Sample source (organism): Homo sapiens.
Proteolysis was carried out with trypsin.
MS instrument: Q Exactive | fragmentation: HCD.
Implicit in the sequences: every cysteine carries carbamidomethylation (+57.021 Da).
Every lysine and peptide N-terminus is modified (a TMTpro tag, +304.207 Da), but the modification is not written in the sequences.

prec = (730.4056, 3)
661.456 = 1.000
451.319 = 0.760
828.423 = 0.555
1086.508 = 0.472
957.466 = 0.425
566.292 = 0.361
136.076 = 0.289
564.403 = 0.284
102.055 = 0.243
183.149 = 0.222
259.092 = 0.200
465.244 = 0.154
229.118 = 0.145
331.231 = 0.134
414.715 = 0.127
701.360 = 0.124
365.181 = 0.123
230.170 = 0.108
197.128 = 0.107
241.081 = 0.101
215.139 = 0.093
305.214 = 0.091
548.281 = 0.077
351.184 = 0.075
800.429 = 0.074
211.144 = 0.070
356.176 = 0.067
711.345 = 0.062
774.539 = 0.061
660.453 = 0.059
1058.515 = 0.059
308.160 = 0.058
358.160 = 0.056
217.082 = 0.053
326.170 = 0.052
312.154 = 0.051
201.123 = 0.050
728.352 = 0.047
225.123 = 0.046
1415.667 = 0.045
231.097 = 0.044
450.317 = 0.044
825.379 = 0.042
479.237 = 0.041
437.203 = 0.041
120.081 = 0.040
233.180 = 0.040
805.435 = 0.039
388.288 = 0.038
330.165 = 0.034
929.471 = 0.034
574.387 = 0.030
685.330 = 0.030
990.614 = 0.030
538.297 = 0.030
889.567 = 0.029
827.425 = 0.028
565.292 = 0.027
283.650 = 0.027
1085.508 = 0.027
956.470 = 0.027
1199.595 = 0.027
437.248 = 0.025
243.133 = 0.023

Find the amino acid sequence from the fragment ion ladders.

The precursor m/z of 730.4056 at charge 3+ translates to a neutral mass of 2188.195 Da.

y ladder, read from the C-terminal end, beginning with water plus a proton (19.018):
y1 451.319: +432.301 = K(+304.21)
y2 564.403: +113.084 = L/I
y3 661.456: +97.053 = P
y4 774.539: +113.083 = L/I
y5 889.567: +115.028 = D
y6 990.614: +101.047 = T
From the last y ion to the whole peptide (MH+): 1198.59 = a stretch of undetermined residues

Start at 1.007 (a proton) and follow the b series from the N-terminus:
b1 465.244: +464.237 = C(+57.02) with the terminal +304.21
b2 566.292: +101.048 = T
b4 828.423: +262.131 = tentatively V + Y, order unknown
b5 957.466: +129.043 = E
b6 1086.508: +129.042 = E
b7 1199.595: +113.087 = L/I
b9 1415.667: +216.072 = tentatively D + T, or E + S, order unknown

Putting the steps together: CT<262.131>EELTDLPLK. This is not a full sequence. Each L may be isoleucine.

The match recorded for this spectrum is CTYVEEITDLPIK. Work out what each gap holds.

The gap of 262.131 is YV, calculated 262.132.
Whole peptide: calculated 2188.195 Da, measured 2188.195.

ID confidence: almost certain, 99%
Ion assignments:
ion	m/z
immonium E	102.055
immonium Y	136.076
int(LP-CO)	183.149
int(IT-H2O)	197.128
int(VE-CO)	201.123
int(LP)	211.144
int(IT)	215.139
int(TD)	217.082
int(EI-H2O)	225.123
int(VE)	229.118
int(EE-CO)	231.097
int(EE-H2O)	241.081
int(EI)	243.133
int(EE)	259.092
cleaved tag	305.214
int(ITD-H2O)	312.154
int(DLP)	326.170
int(ITD)	330.165
y3++	331.231
int(VEE)	358.160
a1+	437.248
y1+	451.319
b1+	465.244
a2+	538.297
b2-H2O+	548.281
y2+	564.403
b2+	566.292
y3+	661.456
a3+	701.360
b3-H2O+	711.345
y4+	774.539
a4+	800.429
b4+	828.423
y5+	889.567
a5+	929.471
b5+	957.466
y6+	990.614
a6+	1058.515
b6+	1086.508
b7+	1199.595
b9+	1415.667